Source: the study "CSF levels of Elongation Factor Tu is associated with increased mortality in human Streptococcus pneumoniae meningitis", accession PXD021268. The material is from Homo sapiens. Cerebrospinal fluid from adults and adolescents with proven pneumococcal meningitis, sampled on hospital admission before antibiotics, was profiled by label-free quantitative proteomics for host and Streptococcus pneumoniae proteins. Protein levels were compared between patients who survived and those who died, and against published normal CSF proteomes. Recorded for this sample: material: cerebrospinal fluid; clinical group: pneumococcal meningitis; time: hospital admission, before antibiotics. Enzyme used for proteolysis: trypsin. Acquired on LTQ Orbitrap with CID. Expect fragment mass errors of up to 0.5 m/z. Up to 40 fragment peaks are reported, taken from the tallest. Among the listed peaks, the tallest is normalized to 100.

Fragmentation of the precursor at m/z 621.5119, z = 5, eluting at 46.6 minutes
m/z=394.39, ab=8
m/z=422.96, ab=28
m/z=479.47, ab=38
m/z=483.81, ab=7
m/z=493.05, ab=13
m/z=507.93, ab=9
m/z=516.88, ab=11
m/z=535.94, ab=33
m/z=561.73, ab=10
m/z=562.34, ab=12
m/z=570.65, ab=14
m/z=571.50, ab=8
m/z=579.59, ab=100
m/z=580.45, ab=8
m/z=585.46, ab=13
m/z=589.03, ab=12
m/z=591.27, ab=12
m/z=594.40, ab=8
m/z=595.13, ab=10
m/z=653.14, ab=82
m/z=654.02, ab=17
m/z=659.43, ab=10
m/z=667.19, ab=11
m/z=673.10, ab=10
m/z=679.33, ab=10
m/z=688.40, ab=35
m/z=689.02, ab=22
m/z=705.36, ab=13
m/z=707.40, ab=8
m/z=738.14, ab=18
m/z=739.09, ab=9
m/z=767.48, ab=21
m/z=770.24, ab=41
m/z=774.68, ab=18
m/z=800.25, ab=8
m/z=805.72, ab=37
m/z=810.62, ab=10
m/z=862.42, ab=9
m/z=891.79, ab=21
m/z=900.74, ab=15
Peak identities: 659.43 = y5; 422.96 = y7(2+); 479.47 = y8(2+); 579.59 = y10(2+); 653.14 = y11(2+); 805.72 = y14(2+); 900.74 = b17(2+); 394.39 = y6(2+) or b8-18(2+); 688.40 = y12(2+) or b7-18; 770.24 = y13(2+) or y6-17
Leading candidate: EGTHGSHVYTKALLAYAFSLLGKQNQNR
Assignment confidence: 90%
Calculated mass: 3102.5999 Da
Mass error: -24.7 ppm
Share of listed intensity explained: 51%
Bond coverage: 6 of 27
Species: Homo sapiens
Precursor neutral mass: 3102.523 Da
Residues whose order the peaks leave open: E1-L14, A15-A17, S19-L20, G22-K23, Q24-R28